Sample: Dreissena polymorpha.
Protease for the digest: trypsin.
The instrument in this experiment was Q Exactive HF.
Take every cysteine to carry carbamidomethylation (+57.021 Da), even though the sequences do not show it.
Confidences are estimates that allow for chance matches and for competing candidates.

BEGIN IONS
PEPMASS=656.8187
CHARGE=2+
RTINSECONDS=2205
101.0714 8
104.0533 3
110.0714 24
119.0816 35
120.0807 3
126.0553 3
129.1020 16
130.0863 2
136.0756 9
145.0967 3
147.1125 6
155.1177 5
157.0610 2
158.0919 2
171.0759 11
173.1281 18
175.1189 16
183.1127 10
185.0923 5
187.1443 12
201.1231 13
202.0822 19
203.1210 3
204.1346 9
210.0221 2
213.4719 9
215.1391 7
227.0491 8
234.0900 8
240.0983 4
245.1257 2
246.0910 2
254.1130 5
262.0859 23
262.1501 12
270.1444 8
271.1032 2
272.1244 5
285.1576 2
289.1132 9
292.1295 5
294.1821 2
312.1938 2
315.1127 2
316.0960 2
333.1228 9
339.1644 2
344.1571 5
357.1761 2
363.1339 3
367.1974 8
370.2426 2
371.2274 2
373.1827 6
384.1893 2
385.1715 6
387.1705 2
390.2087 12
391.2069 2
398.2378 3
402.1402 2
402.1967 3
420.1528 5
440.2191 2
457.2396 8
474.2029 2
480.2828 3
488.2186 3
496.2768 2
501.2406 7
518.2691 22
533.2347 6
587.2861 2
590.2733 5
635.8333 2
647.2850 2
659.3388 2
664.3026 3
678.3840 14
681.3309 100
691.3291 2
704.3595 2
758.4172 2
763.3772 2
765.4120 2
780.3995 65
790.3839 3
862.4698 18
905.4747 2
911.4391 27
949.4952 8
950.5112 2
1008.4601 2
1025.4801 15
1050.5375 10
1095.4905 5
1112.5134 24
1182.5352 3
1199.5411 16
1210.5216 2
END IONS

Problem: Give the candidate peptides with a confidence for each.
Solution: LSSNMVYQQSR (prob. 99%)

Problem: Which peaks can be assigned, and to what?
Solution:
- y1, 175.1189
- y2, 262.1501
- y3, 390.2087
- y4, 518.2691
- y5, 681.3309
- y6, 780.3995
- y7, 911.4391
- y8, 1025.4801
- y9, 1112.5134
- y10, 1199.5411
- b2, 201.1231
- b4, 402.1967
- b5, 533.2347
- y1-NH3, 158.0919
- y2-NH3, 245.1257
- y3-NH3, 373.1827
- y4-NH3, 501.2406
- y5-NH3, 664.3026
- y6-NH3, 763.3772
- y8-NH3, 1008.4601
- y9-NH3, 1095.4905
- b2-H2O, 183.1127
- b3-H2O, 270.1444
- b4-H2O, 384.1893
- b4-NH3, 385.1715
- a2, 173.1281
- int(SN), 202.0822
- int(NM), 246.0910
- int(SSN-H2O), 271.1032
- int(SSN), 289.1132
- int(YQ), 292.1295
- int(SNM-H2O), 315.1127
- int(SNM), 333.1228
- int(QQS), 344.1571
- int(SSNM), 420.1528
- immonium Q, 101.0714
- immonium M, 104.0533
- immonium Y, 136.0756

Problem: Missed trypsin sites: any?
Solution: No.